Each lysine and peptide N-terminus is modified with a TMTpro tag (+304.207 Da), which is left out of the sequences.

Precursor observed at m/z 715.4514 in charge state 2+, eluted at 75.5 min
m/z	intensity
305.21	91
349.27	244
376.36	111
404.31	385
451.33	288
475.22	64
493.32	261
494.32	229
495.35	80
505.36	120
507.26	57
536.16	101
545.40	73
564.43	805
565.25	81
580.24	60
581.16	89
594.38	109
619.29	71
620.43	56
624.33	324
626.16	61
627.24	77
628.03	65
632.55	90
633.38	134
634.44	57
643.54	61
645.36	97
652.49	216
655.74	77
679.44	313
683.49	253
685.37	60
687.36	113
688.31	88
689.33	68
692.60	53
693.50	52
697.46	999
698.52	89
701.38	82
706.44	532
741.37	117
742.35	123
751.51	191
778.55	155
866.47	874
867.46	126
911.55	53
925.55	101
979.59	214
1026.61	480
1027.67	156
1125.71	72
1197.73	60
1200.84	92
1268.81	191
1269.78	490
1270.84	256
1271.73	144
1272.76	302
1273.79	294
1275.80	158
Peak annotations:
376.36  a1
404.31  b1
451.33  y1
505.36  b2
564.43  y2
565.25  y2 iso1
624.33  a3
652.49  b3
679.44  y3
706.44  parent-18(2+)
751.51  b4
778.55  y4
866.47  b5
867.46  b5 iso1
925.55  y5
979.59  b6
1026.61  y6
1027.67  y6 iso1
Best candidate: VTFVDLK
ID confidence: 99%
Not ruled out: n/a
Elemental formula: C55[13C]14H114N10[15N]4O17
Theoretical neutral mass: 1428.8837 Da
Precursor error: +3.1 ppm
Matched intensity: 46%
Bonds covered: 6 of 6
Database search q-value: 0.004
Source protein: LD40489p (SF2, Q9V3W7)
Position in protein: 33-39
Stretches of unproven order: none

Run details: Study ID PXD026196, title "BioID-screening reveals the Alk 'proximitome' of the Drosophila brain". Source organism: Drosophila melanogaster. Experimental condition: material: larval brain; extract: streptavidin pull-down of biotinylated proteins. Protease for the digest: trypsin. Fragmentation was carried out by CID, with Orbitrap Fusion Lumos as the instrument. The fragment scans are low resolution (about ±0.5 m/z).